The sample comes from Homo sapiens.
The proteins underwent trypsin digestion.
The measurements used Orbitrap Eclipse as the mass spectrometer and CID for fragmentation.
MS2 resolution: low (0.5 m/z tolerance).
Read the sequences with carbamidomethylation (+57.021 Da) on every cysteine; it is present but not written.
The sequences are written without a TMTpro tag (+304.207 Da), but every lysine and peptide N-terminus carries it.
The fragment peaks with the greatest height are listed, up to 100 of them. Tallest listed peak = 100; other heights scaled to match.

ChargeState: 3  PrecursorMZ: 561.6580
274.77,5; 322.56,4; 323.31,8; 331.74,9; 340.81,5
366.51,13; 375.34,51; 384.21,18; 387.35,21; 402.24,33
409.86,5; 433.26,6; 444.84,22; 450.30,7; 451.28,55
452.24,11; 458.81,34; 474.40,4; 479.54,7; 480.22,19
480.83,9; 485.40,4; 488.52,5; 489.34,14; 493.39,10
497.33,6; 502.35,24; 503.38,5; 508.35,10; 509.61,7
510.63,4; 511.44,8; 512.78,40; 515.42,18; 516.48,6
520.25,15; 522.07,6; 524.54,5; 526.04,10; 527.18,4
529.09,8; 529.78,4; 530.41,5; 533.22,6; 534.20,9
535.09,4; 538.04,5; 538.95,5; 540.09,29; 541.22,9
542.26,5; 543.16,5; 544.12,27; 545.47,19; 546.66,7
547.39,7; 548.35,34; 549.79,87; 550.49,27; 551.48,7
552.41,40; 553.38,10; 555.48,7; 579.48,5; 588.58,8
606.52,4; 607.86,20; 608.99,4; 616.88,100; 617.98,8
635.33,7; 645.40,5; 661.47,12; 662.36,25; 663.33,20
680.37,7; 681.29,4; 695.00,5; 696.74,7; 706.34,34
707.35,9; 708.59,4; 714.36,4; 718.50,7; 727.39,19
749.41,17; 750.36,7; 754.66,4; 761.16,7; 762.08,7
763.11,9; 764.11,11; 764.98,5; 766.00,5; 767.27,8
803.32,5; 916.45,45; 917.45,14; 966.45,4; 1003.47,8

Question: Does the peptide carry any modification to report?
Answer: No, nothing to report.

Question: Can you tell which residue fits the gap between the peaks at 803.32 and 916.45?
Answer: Difference 113.13, in line with leucine or isoleucine (L/I) (residue mass 113.08).

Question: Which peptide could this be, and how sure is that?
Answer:
1) QGTDPISQTK | 99%

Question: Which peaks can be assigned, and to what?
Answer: 451.28 = y1, 552.41 = y2, 680.37 = y3, 384.21 = y4++, 489.34 = y6++, 706.34 = b4, 803.32 = b5, 402.24 = b5++, 916.45 = b6, 458.81 = b6++, 1003.47 = b7, 502.35 = b7++, 616.88 = b9++, 662.36 = y3-H2O, 749.41 = y4-H2O, 493.39 = b7-H2O++, 607.86 = b9-H2O++, 452.24 = y1 isotope, 553.38 = y2 isotope, 681.29 = y3 isotope, 707.35 = b4 isotope, 917.45 = b6 isotope

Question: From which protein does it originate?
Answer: Kinesin light chain 4 (KLC4, Q9NSK0), residues 496 to 505.